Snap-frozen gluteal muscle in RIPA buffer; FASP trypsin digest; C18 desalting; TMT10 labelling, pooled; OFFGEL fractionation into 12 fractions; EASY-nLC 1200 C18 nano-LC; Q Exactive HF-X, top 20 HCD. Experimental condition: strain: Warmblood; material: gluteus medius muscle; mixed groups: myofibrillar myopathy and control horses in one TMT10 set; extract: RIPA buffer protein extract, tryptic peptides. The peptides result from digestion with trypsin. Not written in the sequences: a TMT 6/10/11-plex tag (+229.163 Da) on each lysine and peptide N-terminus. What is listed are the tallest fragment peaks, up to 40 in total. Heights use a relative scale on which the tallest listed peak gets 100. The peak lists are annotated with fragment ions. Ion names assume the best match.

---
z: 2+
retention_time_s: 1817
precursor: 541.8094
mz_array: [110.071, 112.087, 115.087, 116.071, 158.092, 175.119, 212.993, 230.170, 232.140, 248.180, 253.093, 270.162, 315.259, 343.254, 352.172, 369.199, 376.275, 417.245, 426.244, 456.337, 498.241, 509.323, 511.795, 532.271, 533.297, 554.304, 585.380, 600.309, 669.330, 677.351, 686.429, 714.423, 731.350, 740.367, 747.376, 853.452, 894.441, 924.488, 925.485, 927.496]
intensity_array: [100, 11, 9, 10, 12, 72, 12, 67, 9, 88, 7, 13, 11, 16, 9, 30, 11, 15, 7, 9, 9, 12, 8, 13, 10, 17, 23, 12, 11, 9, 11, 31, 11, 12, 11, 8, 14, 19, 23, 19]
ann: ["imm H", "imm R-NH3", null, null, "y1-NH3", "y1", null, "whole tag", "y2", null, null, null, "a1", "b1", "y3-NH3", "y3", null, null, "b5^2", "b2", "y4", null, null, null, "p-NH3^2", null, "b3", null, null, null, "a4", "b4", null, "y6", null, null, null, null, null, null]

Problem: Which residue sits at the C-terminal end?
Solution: R, arginine.

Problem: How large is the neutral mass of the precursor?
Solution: M = (m/z − 1.00728) × 2 = 1081.604 Da.

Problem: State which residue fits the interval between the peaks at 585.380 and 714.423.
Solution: Spacing 129.043 -> glutamate (E), residue mass 129.043.

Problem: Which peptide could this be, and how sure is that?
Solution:
1. LLEEHGR	0.99